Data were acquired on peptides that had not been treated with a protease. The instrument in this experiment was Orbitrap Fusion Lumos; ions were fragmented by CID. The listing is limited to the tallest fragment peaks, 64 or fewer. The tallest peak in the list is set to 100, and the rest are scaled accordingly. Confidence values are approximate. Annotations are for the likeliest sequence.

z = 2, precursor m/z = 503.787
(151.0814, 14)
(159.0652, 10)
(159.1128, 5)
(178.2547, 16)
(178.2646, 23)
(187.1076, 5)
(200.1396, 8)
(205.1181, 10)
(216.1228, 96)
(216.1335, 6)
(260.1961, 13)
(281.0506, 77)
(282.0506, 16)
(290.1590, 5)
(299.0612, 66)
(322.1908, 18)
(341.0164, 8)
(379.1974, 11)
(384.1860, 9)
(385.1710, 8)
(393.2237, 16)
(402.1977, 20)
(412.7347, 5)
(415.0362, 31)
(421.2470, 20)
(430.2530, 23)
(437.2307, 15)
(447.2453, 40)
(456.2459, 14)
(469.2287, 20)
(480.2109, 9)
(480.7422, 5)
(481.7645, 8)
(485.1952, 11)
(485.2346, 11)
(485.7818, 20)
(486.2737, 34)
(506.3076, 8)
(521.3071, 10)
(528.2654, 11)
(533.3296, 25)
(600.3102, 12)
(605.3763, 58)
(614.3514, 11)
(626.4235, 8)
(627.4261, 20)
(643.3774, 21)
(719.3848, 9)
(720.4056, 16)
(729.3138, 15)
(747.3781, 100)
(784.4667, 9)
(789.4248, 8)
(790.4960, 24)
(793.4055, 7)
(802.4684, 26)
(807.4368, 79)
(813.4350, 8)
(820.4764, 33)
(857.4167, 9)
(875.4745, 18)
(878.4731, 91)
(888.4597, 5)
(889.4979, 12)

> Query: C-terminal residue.
Phenylalanine, i.e. F.

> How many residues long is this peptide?
9 residues long.

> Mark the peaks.
mz,ion
322.1908,y2
393.2237,y3
506.3076,y4
605.3763,y5
720.4056,y6
807.4368,y7
878.4731,y8
200.1396,b2
402.1977,b4
614.3514,b6
421.2470,b8^2+
789.4248,y7-18
384.1860,b4-18
385.1710,b4-17
412.7347,b8-17^2+

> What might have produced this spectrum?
{"KASDVLARF": "99%"}

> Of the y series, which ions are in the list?
y2, y3, y4, y5, y6, y7 and y8.

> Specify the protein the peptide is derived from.
Rho GTPase-activating protein 18 (ARHGAP18, Q8N392), residues 600 to 608.